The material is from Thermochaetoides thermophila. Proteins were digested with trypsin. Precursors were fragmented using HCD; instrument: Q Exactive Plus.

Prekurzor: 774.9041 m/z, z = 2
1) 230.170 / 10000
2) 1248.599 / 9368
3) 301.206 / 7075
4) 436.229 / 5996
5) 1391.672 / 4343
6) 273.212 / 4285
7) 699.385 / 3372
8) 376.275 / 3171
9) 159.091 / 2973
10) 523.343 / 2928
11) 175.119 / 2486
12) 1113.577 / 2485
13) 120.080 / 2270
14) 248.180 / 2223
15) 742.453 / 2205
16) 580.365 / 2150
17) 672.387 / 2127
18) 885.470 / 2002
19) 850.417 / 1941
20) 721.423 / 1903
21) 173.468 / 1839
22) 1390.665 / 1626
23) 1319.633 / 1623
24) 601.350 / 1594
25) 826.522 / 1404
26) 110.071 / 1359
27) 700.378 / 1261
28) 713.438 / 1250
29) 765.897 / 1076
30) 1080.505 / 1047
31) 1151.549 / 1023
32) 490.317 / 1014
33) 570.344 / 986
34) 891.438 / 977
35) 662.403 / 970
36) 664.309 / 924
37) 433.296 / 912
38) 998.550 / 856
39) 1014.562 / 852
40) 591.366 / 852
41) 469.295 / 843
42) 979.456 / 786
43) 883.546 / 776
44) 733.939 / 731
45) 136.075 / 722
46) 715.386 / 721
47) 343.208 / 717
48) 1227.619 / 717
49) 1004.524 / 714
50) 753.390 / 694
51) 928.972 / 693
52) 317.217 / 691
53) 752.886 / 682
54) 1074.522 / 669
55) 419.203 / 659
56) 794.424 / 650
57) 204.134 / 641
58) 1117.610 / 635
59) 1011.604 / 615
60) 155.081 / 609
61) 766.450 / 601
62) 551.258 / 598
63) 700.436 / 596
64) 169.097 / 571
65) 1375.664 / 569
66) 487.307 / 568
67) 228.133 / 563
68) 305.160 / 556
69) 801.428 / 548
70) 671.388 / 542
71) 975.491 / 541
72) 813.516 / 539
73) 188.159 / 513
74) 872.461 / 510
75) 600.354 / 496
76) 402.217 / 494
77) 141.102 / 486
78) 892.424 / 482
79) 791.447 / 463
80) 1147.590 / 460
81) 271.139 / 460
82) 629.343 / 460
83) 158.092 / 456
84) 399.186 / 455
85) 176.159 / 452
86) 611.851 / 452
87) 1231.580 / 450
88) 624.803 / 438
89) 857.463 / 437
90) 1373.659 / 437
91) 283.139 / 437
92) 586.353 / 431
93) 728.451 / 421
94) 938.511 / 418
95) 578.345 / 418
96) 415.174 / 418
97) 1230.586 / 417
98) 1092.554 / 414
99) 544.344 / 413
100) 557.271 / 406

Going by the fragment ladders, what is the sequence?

The precursor appears at m/z 774.9041 with charge 2+; its neutral mass is 1547.794 Da.

Here is the y series, read from the C-terminus and starting from water plus a proton (19.018):
y1 175.119: +156.101 = R
y3 436.229: +261.110 = a gap consistent with F + N
y4 551.258: +115.029 = D
y6 850.417: +299.159 = a gap consistent with L/I + W
y7 979.456: +129.039 = E
y8 1080.505: +101.049 = T
y9 1151.549: +71.044 = A
y10 1248.599: +97.050 = P
The gap from the last y ion to the whole peptide (MH+) is 300.20, which corresponds to A with the terminal +229.16

Take a proton (1.007) as the start and read the b series from the N-terminus:
b1 301.206: +300.199 = A with the terminal +229.16
b3 469.295: +168.089 = a gap consistent with A + P
b4 570.344: +101.049 = T
b5 699.385: +129.041 = E
b6 885.470: +186.085 = W
b7 998.550: +113.080 = L/I
b8 1113.577: +115.027 = D
b9 1227.619: +114.042 = N
Step from the last b ion to MH+ less water: 303.17 = a gap consistent with F + R

Given the precursor mass, the b ion at 1227.619 and the y ion at 175.119 break bonds that are 147.07 apart: F

The match is the peptide [TMT6plex]-APATEWIDNFR. Its calculated mass is 1547.794 Da. These steps cannot tell L from I.

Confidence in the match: 0.99
What each peak is:
- 120.08: F immonium
- 141.10: PA-CO internal
- 158.09: y1-NH3
- 159.09: W immonium
- 169.10: PA internal
- 175.12: y1
- 230.17: cleaved tag
- 273.21: a1
- 301.21: b1
- 305.16: y2-NH3
- 399.19: PATE internal
- 419.20: y3-NH3
- 436.23: y3
- 469.30: b3
- 551.26: y4
- 570.34: b4
- 624.80: y10++
- 671.39: a5
- 699.39: b5
- 765.90: precursor-H2O++
- 850.42: y6
- 885.47: b6
- 979.46: y7
- 998.55: b7
- 1080.51: y8
- 1113.58: b8
- 1151.55: y9
- 1227.62: b9
- 1230.59: y10-H2O
- 1231.58: y10-NH3
- 1248.60: y10